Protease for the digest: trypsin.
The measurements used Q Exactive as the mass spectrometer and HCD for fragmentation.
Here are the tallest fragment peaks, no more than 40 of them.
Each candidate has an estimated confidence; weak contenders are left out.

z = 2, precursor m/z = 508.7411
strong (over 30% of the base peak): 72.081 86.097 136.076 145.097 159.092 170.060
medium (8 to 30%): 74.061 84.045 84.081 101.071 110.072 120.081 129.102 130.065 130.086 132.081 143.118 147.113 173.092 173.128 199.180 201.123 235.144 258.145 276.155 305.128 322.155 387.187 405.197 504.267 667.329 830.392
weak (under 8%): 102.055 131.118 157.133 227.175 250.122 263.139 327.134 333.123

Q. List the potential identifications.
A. WYYVEEK (secure, 99%)

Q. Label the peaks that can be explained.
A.
mz,ion
159.092,Imm-W
72.081,Imm-V
136.076,Imm-Y
129.102,y1-H2O
147.113,y1
84.081,Imm-K-NH3
667.329,y5
322.155,a2
258.145,y2-H2O
387.187,y3-H2O
276.155,y2
130.086,y1-NH3
830.392,y6
504.267,y4
405.197,y3
84.045,Imm-E-H2O
102.055,Imm-E

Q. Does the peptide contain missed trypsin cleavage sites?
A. Missed cleavages: none.